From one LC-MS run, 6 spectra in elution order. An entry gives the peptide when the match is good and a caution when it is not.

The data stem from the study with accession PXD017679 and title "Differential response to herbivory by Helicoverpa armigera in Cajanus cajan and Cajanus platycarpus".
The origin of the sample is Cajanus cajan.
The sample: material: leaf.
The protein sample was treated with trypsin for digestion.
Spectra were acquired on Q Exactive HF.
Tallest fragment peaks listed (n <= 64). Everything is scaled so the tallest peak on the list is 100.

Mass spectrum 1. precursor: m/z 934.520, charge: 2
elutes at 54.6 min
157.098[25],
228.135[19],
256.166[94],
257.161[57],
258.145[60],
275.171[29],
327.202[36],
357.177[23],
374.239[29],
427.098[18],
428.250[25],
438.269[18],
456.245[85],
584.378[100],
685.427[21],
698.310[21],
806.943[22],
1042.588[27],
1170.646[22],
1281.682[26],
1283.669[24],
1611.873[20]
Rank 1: GVVAEIQQDKNTPLVQK selected as M+1
Est. probability: 99%
Modified residues: none
Matched intensity: 89%
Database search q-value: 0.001
Protein: 3-hydroxyisobutyryl-CoA hydrolase (KK1_016091, A0A151T3H3)
Observed mass: 1867.025 Da (M+1 peak)
Identified fragments:
157.098[25] "b_2",
228.135[19] "int VQ",
256.166[94] "b_3",
257.161[57] "y_2-H2O",
258.145[60] "y_2-NH3",
275.171[29] "y_2",
327.202[36] "b_4",
357.177[23] "?",
374.239[29] "y_3",
427.098[18] "?",
428.250[25] "a_5",
438.269[18] "int PLVQ",
456.245[85] "b_5",
584.378[100] "y_5",
685.427[21] "y_6",
698.310[21] "?",
806.943[22] "?",
1042.588[27] "y_9",
1170.646[22] "y_10",
1281.682[26] "y_11-NH3",
1283.669[24] "b_12",
1611.873[20] "y_14"

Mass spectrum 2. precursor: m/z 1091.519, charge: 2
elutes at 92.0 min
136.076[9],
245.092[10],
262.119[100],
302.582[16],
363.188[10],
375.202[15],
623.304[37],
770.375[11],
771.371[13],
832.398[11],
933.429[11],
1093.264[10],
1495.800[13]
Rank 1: FNIVSPGADM[Oxidation]SIYFPYSEK selected as M+1
Est. probability: 80%
Alternatives: FNIVSP[Oxidation]GADMSIYFPYSEK selected as M+1 (confidence 10%)
Protein: Sucrose synthase (KK1_027196, A0A151S836)
Observed mass: 2181.023 Da (M+1 peak)
Identified fragments (first sequence):
136.076[9] "Imm-Y",
245.092[10] "b_2-NH3",
262.119[100] "b_2",
302.582[16] "?",
363.188[10] "y_3",
375.202[15] "b_3",
623.304[37] "y_5",
770.375[11] "y_6",
771.371[13] "?",
832.398[11] "?",
933.429[11] "y_7",
1093.264[10] "?",
1495.800[13] "?"

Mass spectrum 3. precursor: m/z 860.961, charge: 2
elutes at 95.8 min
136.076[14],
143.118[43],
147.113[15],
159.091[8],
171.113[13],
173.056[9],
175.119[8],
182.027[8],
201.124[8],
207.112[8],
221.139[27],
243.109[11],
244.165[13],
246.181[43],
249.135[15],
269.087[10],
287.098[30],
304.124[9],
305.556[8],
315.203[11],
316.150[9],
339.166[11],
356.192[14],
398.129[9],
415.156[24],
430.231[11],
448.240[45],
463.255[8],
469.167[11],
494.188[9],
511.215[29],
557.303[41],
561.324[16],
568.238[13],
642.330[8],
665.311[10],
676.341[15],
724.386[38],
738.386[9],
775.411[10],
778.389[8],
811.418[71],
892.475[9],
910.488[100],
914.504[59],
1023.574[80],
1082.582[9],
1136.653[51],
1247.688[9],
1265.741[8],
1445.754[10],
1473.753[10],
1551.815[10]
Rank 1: AVN[Deamidated]GNQLIVSYLSDVK
Est. probability: 80%
Alternatives: AVNGN[Deamidated]QLIVSYLSDVK (confidence 5%)
Observed mass: 1719.907 Da
Identified fragments (first sequence):
136.076[14] "Imm-Y",
143.118[43] "a_2",
147.113[15] "y_1",
159.091[8] "?",
171.113[13] "b_2",
173.056[9] "int N[Deamidated]G",
175.119[8] "?",
182.027[8] "?",
201.124[8] "int LS",
207.112[8] "?",
221.139[27] "?",
243.109[11] "int NQ",
244.165[13] "?",
246.181[43] "y_2",
249.135[15] "?",
269.087[10] "?",
287.098[30] "int N[Deamidated]GN",
304.124[9] "?",
305.556[8] "?",
315.203[11] "?",
316.150[9] "int LSD",
339.166[11] "?",
356.192[14] "int NQL",
398.129[9] "?",
415.156[24] "int N[Deamidated]GNQ",
430.231[11] "y_4-H2O",
448.240[45] "y_4",
463.255[8] "int IVSY",
469.167[11] "?",
494.188[9] "?",
511.215[29] "?",
557.303[41] "?",
561.324[16] "y_5",
568.238[13] "b_6-NH3",
642.330[8] "?",
665.311[10] "?",
676.341[15] "?",
724.386[38] "y_6",
738.386[9] "?",
775.411[10] "?",
778.389[8] "?",
811.418[71] "?",
892.475[9] "?",
910.488[100] "?",
914.504[59] "?",
1023.574[80] "y_9",
1082.582[9] "?",
1136.653[51] "y_10",
1247.688[9] "y_11-NH3",
1265.741[8] "?",
1445.754[10] "?",
1473.753[10] "?",
1551.815[10] "?"

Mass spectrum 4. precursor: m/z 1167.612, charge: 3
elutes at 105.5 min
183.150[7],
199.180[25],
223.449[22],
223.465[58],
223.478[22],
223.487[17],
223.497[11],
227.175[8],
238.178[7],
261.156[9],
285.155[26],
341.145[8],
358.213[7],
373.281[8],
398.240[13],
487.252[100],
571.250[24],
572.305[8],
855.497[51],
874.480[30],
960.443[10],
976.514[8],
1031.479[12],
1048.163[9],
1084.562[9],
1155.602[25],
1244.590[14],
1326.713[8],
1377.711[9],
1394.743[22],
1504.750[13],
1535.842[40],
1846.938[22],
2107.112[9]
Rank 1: IINGLNFEDKLHPGGPFDPLGLANDPDQAALLK selected as M+1
Est. probability: 90%
Modified residues: none
Matched intensity: 41%
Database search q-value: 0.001
Protein: Chlorophyll a-b binding protein, chloroplastic (KK1_000921, A0A151SIQ2)
Observed mass: 3499.814 Da (M+1 peak)
Identified fragments:
183.150[7] "?",
199.180[25] "a_2",
223.449[22] "?",
223.465[58] "?",
223.478[22] "?",
223.487[17] "?",
223.497[11] "?",
227.175[8] "b_2",
238.178[7] "?",
261.156[9] "?",
285.155[26] "int ING",
341.145[8] "int PDQ",
358.213[7] "?",
373.281[8] "y_3",
398.240[13] "b_4",
487.252[100] "?",
571.250[24] "int PGGPFD",
572.305[8] "?",
855.497[51] "y_8",
874.480[30] "?",
960.443[10] "?",
976.514[8] "y_19^2",
1031.479[12] "?",
1048.163[9] "?",
1084.562[9] "y_10",
1155.602[25] "y_11",
1244.590[14] "?",
1326.713[8] "?",
1377.711[9] "b_12-NH3",
1394.743[22] "b_12",
1504.750[13] "?",
1535.842[40] "y_15",
1846.938[22] "?",
2107.112[9] "?"

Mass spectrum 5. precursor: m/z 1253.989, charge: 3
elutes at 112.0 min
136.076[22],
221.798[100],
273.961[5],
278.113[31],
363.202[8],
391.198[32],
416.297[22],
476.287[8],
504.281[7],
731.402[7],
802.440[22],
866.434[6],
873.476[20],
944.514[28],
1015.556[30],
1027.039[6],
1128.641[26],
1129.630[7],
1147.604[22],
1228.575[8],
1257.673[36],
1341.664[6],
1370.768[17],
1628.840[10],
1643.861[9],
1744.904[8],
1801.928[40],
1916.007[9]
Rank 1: GGYIISDNSSGNKPDIILIGTGSELEIAAAAAEDLRK selected as M+1
Est. probability: 90%
Modified residues: none
Matched intensity: 69%
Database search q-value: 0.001
Protein: transketolase (KK1_031309, A0A151RWZ7)
Observed mass: 3758.945 Da (M+1 peak)
Identified fragments:
136.076[22] "Imm-Y",
221.798[100] "?",
273.961[5] "?",
278.113[31] "b_3",
363.202[8] "a_4",
391.198[32] "b_4",
416.297[22] "y_3",
476.287[8] "a_5",
504.281[7] "b_5",
731.402[7] "y_6",
802.440[22] "y_7",
866.434[6] "b_17^2",
873.476[20] "y_8",
944.514[28] "y_9",
1015.556[30] "y_10",
1027.039[6] "?",
1128.641[26] "y_11",
1129.630[7] "?",
1147.604[22] "?",
1228.575[8] "?",
1257.673[36] "y_12",
1341.664[6] "?",
1370.768[17] "y_13",
1628.840[10] "?",
1643.861[9] "y_16",
1744.904[8] "y_17",
1801.928[40] "y_18",
1916.007[9] "?"

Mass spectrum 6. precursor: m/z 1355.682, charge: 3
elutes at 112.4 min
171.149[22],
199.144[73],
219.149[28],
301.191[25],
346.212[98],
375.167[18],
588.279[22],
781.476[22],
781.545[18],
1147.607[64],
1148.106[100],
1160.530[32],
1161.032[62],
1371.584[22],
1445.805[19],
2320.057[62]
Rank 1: VVFVPNYNVSVAEVLIPGSELSQHISTAGMEASGTSNMK selected as M+2
Est. probability: 60%
Observed mass: 4064.024 Da (M+2 peak)
Identified fragments:
171.149[22] "a_2",
199.144[73] "b_2",
219.149[28] "?",
301.191[25] "?",
346.212[98] "b_3",
375.167[18] "y_3-NH3",
588.279[22] "int PNYNV",
781.476[22] "?",
781.545[18] "?",
1147.607[64] "?",
1148.106[100] "?",
1160.530[32] "y_23^2",
1161.032[62] "y_23^2 M+1",
1371.584[22] "y_14",
1445.805[19] "?",
2320.057[62] "y_23"